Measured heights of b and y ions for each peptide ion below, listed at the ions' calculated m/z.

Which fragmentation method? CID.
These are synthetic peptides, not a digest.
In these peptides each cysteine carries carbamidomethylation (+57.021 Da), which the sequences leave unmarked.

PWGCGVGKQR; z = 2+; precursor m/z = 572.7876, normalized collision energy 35
175.119/20 "y1"
284.139/200 "b2"
303.178/60 "y2"
341.161/60 "b3"
402.711/20 "y7 2+"
431.272/160 "y3"
488.294/280 "y4"
501.191/60 "b4"
524.261/650 "y9 2+"
558.213/30 "b5"
587.362/50 "y5"
644.384/190 "y6"
657.281/100 "b6"
804.414/120 "y7"
842.398/60 "b8"
861.436/1000 "y8"
970.456/40 "b9"
1047.515/80 "y9"

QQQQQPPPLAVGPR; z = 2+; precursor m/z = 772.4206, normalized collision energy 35
257.124/30 "b2"
329.193/60 "y3"
385.183/40 "b3"
428.262/20 "y4"
499.299/50 "y5"
513.242/30 "b4"
641.300/170 "b5"
644.362/30 "y12 2+"
709.436/10 "y7"
738.353/20 "b6"
806.488/60 "y8"
903.541/1000 "y9"
1031.600/80 "y10"
1045.542/30 "b9"
1116.580/20 "b10"
1159.658/20 "y11"
1215.648/40 "b11"
1287.717/20 "y12"

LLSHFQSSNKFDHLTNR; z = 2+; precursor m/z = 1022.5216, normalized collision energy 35
314.207/30 "b3"
390.210/70 "y3"
450.732/40 "b8 2+"
451.266/50 "b4"
503.294/80 "y4"
571.801/40 "b10 2+"
572.797/20 "y9 2+"
598.335/160 "b5"
640.353/1000 "y5"
645.336/30 "b11 2+"
702.849/30 "b12 2+"
723.858/20 "y12 2+"
726.393/90 "b6"
755.379/120 "y6"
771.378/60 "b13 2+"
813.425/50 "b7"
865.922/210 "y14 2+"
878.444/30 "b15 2+"
900.457/80 "b8"
902.448/160 "y7"
909.438/290 "y15 2+"
935.466/100 "b16 2+"
965.980/70 "y16 2+"
1014.500/120 "b9"
1030.543/60 "y8"
1142.595/110 "b10"
1144.586/60 "y9"
1231.618/80 "y10"
1289.664/20 "b11"
1318.650/230 "y11"
1404.691/740 "b12"
1446.708/90 "y12"
1541.750/70 "b13"
1593.777/110 "y13"
1654.834/40 "b14"
1730.836/10 "y14"
1869.924/60 "b16"

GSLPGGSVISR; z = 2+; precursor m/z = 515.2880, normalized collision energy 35
258.145/20 "b3"
262.151/20 "y2"
375.235/10 "y3"
386.719/1000 "y8 2+"
443.261/120 "y9 2+"
474.303/10 "y4"
618.357/20 "y6"
675.378/30 "y7"
772.431/280 "y8"

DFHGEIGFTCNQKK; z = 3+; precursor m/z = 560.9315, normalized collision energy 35
263.103/27 "b2"
275.208/14 "y2"
339.174/27 "y5 2+"
389.697/108 "y6 2+"
400.162/149 "b3"
403.266/14 "y3"
452.203/27 "b8 2+"
457.183/27 "b4"
463.232/54 "y7 2+"
491.742/108 "y8 2+"
502.727/68 "b9 2+"
517.309/149 "y4"
548.284/189 "y9 2+"
586.226/68 "b5"
612.806/54 "y10 2+"
641.316/1000 "y11 2+"
677.340/135 "y5"
699.310/54 "b6"
703.793/41 "b12 2+"
709.846/581 "y12 2+"
756.331/122 "b7"
778.388/162 "y6"
903.400/68 "b8"
925.456/14 "y7"
982.477/14 "y8"
1004.447/27 "b9"

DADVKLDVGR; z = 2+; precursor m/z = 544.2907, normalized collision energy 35
175.119/60 "y1"
187.071/120 "b2"
232.140/40 "y2"
302.098/580 "b3"
331.209/910 "y3"
344.211/200 "y6 2+"
393.745/640 "y7 2+"
401.167/160 "b4"
428.724/30 "b8 2+"
446.236/390 "y4"
451.259/250 "y8 2+"
457.235/20 "b9 2+"
486.777/720 "y9 2+"
529.262/20 "b5"
559.320/1000 "y5"
642.346/150 "b6"
687.415/860 "y6"
757.373/500 "b7"
786.483/160 "y7"
856.441/20 "b8"
901.510/60 "y8"
913.463/20 "b9"

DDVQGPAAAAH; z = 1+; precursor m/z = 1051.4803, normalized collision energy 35
298.151/10 "y3"
369.188/70 "y4"
440.225/20 "y5"
515.210/30 "b5"
537.278/180 "y6"
594.299/460 "y7"
612.262/30 "b6"
683.299/50 "b7"
722.358/40 "y8"
754.337/200 "b8"
821.426/1000 "y9"
825.374/330 "b9"
896.411/490 "b10"
936.453/400 "y10"

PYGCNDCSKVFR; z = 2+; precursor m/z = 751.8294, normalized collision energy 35
261.123/70 "b2"
318.145/70 "b3"
322.187/180 "y2"
398.710/70 "y6 2+"
421.256/150 "y3"
456.224/30 "y7 2+"
478.175/60 "b4"
513.245/50 "y8 2+"
541.705/20 "b9 2+"
549.351/100 "y4"
591.239/20 "b10 2+"
592.218/60 "b5"
593.261/100 "y9 2+"
621.771/1000 "y10 2+"
636.383/140 "y5"
664.774/60 "b11 2+"
703.303/690 "y11 2+"
707.245/360 "b6"
796.413/400 "y6"
867.276/20 "b7"
911.440/120 "y7"
954.308/10 "b8"
1025.483/200 "y8"
1082.403/120 "b9"
1181.471/90 "b10"
1185.514/90 "y9"
1242.535/370 "y10"
1328.540/90 "b11"
1405.599/30 "y11"

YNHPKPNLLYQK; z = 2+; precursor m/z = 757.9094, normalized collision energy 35
275.171/30 "y2"
278.114/10 "b2"
369.190/10 "b6 2+"
415.172/340 "b3"
438.235/110 "y3"
512.225/10 "b4"
539.296/40 "b9 2+"
550.827/70 "y9 2+"
551.319/90 "y4"
619.356/750 "y10 2+"
620.827/150 "b10 2+"
640.320/90 "b5"
664.403/60 "y5"
676.378/160 "y11 2+"
684.857/250 "b11 2+"
737.373/60 "b6"
851.416/40 "b7"
875.499/290 "y7"
964.500/70 "b8"
1003.594/110 "y8"
1077.584/180 "b9"
1100.646/1000 "y9"
1237.705/20 "y10"
1240.647/170 "b10"
1368.706/40 "b11"